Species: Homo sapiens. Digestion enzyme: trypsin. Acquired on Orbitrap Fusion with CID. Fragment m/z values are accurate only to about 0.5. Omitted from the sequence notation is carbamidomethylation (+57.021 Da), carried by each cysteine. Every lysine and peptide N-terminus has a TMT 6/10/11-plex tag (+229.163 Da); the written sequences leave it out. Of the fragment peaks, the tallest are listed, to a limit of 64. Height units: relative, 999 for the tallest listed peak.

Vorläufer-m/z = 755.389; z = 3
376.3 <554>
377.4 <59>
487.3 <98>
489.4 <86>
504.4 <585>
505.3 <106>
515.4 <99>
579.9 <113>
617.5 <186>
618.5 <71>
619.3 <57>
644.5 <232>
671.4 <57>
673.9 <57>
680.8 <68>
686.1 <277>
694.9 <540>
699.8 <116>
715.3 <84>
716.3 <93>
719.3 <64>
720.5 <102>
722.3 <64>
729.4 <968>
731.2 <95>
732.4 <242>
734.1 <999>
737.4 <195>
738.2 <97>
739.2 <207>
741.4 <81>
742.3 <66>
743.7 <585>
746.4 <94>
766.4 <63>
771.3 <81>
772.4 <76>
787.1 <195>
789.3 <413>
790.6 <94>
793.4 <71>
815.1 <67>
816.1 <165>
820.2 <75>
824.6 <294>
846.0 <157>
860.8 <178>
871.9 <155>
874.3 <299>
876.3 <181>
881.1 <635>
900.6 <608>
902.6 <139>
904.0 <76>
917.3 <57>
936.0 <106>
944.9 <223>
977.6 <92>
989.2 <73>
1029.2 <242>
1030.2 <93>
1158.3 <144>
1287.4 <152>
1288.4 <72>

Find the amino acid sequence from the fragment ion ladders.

Precursor m/z 755.389 at 3+ works out to 2263.145 Da neutral mass.

The y ions, taken from the C-terminus, build up from water plus a proton (19.018):
y1 376.3: +357.3 = K(+229.16)
y2 504.4: +128.1 = Q
y3 617.5: +113.1 = L/I
y4 732.4: +114.9 = D
y5 789.3: +56.9 = G
y6 876.3: +87.0 = S
y7 977.6: +101.3 = T
Last y ion to MH+: 1286.6 = residues not identified by this step

b ladder, starting at 1.007 for a proton, read from the N-terminus:
b? 716.3: +715.3 = possibly E + K(+229.16), after taking off the terminal +229.16 (order not shown)
b? 900.6: +184.3 = possibly A + L/I, or P + S (order not shown)
b? 1158.3: +257.7 = maybe E + E
b? 1287.4: +129.1 = E

Putting the steps together: [715.3][184.3][257.7]ETSGDLQK. This is not a full sequence. L is written for L/I.

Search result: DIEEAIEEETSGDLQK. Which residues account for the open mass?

The gap of 715.3 is [TMT6plex]-DIEE, calculated 715.359.
The gap of 184.3 is AI, calculated 184.121.
The gap of 257.7 is EE, calculated 258.085.
Calculated mass 2263.147 Da; observed 2263.145 Da.

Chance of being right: 0.99
Fragment matches: y1 (376.3); y1 M+1 (377.4); y7²⁺ (489.4); y2 (504.4); y2 M+1 (505.3); b8²⁺ (579.9); y3 (617.5); b9²⁺ (644.5); y10-H2O²⁺ (673.9); b10²⁺ (694.9); y4-NH3 (715.3); b4 (716.3); b11-H2O²⁺ (729.4); y4 (732.4); y11²⁺ (739.2); y5 (789.3); b13²⁺ (824.6); b14-H2O²⁺ (871.9); y6 (876.3); b14²⁺ (881.1); b6 (900.6); y14²⁺ (904.0); b15-H2O²⁺ (936.0); b15²⁺ (944.9); y7 (977.6); b8 (1158.3); b9 (1287.4); b9 M+1 (1288.4)